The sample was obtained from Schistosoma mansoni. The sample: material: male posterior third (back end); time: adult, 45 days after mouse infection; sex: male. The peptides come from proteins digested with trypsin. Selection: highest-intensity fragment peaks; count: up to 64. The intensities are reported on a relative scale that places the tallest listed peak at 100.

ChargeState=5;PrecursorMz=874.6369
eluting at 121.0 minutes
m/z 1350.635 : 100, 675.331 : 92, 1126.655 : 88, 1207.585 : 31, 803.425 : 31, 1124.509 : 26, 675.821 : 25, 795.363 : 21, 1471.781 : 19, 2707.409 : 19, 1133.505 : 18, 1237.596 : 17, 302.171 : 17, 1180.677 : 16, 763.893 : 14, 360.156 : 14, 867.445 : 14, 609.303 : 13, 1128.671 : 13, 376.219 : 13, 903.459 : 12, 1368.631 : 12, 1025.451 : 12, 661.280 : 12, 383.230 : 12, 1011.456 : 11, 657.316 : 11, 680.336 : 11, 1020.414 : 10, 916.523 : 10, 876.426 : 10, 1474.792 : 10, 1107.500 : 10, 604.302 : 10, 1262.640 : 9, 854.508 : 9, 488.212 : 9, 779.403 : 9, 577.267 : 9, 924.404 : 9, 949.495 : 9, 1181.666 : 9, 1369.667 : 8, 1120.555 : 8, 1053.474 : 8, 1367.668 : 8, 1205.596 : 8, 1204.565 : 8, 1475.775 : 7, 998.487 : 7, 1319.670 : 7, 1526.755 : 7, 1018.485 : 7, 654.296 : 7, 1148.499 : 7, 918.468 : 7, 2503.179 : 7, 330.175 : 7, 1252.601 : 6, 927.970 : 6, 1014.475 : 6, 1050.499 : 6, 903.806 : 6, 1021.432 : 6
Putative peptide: NKSDESPFDQWTVKPSPEHDSFQVIESKPLLKPSDTAGK
P(correct): 0.90
Runners-up: none close
Modifications: none
Elemental formula: C194H298N50O65
Theoretical neutral mass: 4368.1550 Da
Precursor error: -1.6 ppm
Explained intensity: 33%
Bonds covered: 10 of 38
Measured neutral mass: 4368.148 Da
Matched peaks:
* 330.175 = b_3
* 360.156 = int. PFD
* 376.219 = y_4
* 488.212 = int. PFDQ
* 657.316 = y_7-H2O
* 661.280 = b_6
* 675.331 = y_7
* 803.425 = y_8
* 916.523 = y_9
* 1020.414 = b_9
* 1126.655 = y_11
* 1148.499 = b_10
* 2707.409 = y_25